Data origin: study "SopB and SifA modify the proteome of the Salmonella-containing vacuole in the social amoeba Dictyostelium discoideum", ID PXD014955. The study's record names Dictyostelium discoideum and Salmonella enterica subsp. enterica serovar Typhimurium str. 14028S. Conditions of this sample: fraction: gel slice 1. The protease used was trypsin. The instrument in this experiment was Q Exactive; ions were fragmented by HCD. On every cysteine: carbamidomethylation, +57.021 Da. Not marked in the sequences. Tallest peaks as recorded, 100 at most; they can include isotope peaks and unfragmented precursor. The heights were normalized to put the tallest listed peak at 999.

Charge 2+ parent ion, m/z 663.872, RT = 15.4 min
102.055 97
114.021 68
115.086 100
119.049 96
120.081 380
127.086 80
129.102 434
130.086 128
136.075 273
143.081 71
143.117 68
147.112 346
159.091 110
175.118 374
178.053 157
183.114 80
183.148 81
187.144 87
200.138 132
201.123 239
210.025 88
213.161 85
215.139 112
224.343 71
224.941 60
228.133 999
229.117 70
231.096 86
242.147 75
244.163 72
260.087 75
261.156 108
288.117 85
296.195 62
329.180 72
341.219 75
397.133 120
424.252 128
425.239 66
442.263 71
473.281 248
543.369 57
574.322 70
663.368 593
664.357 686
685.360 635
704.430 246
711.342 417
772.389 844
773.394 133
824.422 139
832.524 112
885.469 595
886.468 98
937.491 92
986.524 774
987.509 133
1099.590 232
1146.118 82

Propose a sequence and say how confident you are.
LNITLSPDNLAR
Chance of being right: 99%

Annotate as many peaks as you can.
175.118 y1; 183.114 int LS-H2O; 187.144 int IT-CO; 200.138 a2; 201.123 int LS; 215.139 int IT; 228.133 b2; 329.180 int NIT; 341.219 b3; 424.252 b4-H2O; 425.239 b4-NH3; 442.263 b4; 473.281 y4; 685.360 y6; 772.389 y7; 773.394 y7 13C; 885.469 y8; 886.468 y8 13C; 986.524 y9

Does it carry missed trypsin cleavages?
Missed cleavages: none.

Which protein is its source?
Protein spalten (spnA, O15743, Dictyostelium discoideum), residues 172 to 183.

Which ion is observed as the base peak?
m/z 228.133 is identified as b2, representing the first 2 residues (LN), charge 1+.